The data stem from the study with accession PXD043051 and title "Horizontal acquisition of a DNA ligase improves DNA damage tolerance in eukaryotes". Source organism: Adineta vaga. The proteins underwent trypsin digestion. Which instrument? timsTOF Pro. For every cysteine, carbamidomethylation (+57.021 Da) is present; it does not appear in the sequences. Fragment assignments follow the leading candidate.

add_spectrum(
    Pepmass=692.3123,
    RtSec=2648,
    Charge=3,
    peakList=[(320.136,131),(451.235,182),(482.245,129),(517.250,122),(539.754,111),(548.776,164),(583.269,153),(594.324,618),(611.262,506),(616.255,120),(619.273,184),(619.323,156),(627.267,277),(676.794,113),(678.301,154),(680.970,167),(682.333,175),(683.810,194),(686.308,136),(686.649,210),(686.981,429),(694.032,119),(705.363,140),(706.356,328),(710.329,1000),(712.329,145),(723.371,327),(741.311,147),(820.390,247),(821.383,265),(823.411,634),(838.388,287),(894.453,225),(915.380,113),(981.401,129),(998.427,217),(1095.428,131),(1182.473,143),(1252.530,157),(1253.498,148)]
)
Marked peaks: 594.324 -> y5, 723.371 -> y6 +E, 838.388 -> y7 +D, 998.427 -> y8 +C, 1252.530 -> y11 +AS[-18.0106]N, 451.235 -> b4, 611.262 -> b5 +C, 710.329 -> b6 +V, 823.411 -> b7 +L, 894.453 -> b8 +A, 482.245 -> b9²⁺ +S[-18.0106], 619.273 -> b11²⁺ +NC, 676.794 -> b12²⁺ +D, 741.311 -> b13²⁺ +E, 915.380 -> b16²⁺ +ANY, 705.363 -> y6-H2O, 820.390 -> y7-H2O, 821.383 -> y7-NH3, 981.401 -> y8-NH3, 1095.428 -> y9-NH3, 320.136 -> b3-H2O, 583.269 -> a5, 682.333 -> a6, 686.308 -> p-H2O³⁺, 686.649 -> p-NH3³⁺, 686.981 -> p-NH3³⁺ isotope
Peptide matches:
- EAHLCVLAS[-18.0106]NCDEANYVK [90%]
Mods: dehydration on S9; Theoretical neutral mass: 2073.9248 Da; Cleavages seen: 11 of 17; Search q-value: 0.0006; Observed mass: 2073.915 Da; Residues the ladder does not order: E1-L4, A14-Y16, V17-K18